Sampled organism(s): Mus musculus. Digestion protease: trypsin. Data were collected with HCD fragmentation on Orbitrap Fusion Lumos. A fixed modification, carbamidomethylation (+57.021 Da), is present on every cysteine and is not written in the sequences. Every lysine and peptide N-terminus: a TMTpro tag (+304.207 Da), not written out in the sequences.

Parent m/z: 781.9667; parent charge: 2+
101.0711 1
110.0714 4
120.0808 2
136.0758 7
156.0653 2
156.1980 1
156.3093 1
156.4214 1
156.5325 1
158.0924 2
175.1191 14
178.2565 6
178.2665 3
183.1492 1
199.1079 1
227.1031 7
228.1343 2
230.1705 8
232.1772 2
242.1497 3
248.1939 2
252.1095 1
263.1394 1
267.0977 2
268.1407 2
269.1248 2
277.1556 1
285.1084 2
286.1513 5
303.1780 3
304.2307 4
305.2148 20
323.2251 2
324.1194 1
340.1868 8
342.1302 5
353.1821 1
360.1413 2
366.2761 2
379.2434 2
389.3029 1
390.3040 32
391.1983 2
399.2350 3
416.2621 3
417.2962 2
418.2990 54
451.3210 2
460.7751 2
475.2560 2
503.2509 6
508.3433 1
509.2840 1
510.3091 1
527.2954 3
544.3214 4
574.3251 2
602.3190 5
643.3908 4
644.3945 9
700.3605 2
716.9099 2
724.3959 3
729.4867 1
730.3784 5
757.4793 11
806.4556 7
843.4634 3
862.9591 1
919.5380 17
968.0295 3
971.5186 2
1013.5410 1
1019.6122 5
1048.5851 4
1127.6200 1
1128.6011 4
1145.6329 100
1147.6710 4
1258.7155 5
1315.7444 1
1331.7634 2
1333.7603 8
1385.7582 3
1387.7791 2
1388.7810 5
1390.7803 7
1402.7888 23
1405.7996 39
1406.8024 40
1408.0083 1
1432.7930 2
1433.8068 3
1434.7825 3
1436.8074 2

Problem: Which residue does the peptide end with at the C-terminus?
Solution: It is arginine (R).

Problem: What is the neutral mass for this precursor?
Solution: The value is 1561.919 Da, the product of (m/z − 1.00728) and 2.

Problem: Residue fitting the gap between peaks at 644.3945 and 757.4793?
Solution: The distance between the peaks is 113.0848, which fits the residue mass of leucine or isoleucine (L/I), 113.0841.

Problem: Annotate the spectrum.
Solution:
175.1191	y1
303.1780	y2
416.2621	y3
544.3214	y4
643.3908	y5
806.4556	y6
919.5380	y7
1048.5851	y8
1145.6329	y9
418.2990	b1
644.3945	b3
757.4793	b4
1019.6122	b6
1147.6710	b7
158.0924	y1-NH3
286.1513	y2-NH3
399.2350	y3-NH3
527.2954	y4-NH3
1127.6200	y9-H2O
1128.6011	y9-NH3
390.3040	a1
729.4867	a4
199.1079	int(PE-CO)
227.1031	int(PE)
228.1343	int(VQ)
242.1497	int(QL)
263.1394	int(YV)
277.1556	int(IY)
340.1868	int(PEI)
391.1983	int(YVQ)
503.2509	int(PEIY)
602.3190	int(PEIYV)
730.3784	int(PEIYVQ)
101.0711	immonium Q
136.0758	immonium Y
305.2148	intact tag

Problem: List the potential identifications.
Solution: LPEIYVQLQR
Match probability: 0.99

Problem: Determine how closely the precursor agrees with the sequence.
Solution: The calculated m/z is 781.9649, so the error is +2.3 ppm.

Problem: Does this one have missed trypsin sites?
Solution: No, none.